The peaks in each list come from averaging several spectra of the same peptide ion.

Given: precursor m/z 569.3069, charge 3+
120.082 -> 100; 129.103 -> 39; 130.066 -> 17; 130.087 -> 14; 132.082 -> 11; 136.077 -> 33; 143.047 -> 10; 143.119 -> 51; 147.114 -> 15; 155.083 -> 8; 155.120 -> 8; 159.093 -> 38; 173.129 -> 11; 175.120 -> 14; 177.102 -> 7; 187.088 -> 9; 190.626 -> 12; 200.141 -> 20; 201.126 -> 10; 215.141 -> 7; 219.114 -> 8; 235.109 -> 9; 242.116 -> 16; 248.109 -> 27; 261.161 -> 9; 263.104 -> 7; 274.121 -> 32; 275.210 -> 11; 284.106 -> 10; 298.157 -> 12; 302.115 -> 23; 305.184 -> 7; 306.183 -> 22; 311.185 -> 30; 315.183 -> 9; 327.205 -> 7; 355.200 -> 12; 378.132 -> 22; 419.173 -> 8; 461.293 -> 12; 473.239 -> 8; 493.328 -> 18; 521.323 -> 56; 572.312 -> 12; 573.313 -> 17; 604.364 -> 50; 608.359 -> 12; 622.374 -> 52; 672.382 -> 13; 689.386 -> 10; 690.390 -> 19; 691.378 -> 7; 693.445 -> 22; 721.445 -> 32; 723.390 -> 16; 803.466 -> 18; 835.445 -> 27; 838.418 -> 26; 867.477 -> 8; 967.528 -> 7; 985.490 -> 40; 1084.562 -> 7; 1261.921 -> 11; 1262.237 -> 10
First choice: [Carbamidomethyl]-RPPITVFDDFWKK
ID confidence: 0.99
Could also be: none close
Modified residues: carbamidomethylation on the N-terminus
Chemical formula: C82H120N20O20
Monoisotopic mass: 1704.8988 Da
Taxon: Escherichia coli
Assigned peaks: 120.08 [imm(F)] | 129.10 [y1-H2O] | 130.09 [y1-NH3] | 147.11 [y1] | 159.09 [imm(W)] | 173.13 [internal TV-CO] | 201.13 [internal TV] | 215.14 [internal IT] | 235.11 [internal FD-CO] | 263.10 [internal FD] | 275.21 [y2] | 311.19 [b2] | 315.18 [internal WK] | 378.13 [internal FDD] | 461.29 [y3] | 493.33 [a4] | 521.32 [b4] | 604.36 [b5-H2O] | 608.36 [y4] | 622.37 [b5] | 693.45 [a6] | 721.45 [b6] | 723.39 [y5] | 838.42 [y6] | 985.49 [y7] | 1084.56 [y8]

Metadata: The biological material was derived from Escherichia coli. Fragmentation = HCD.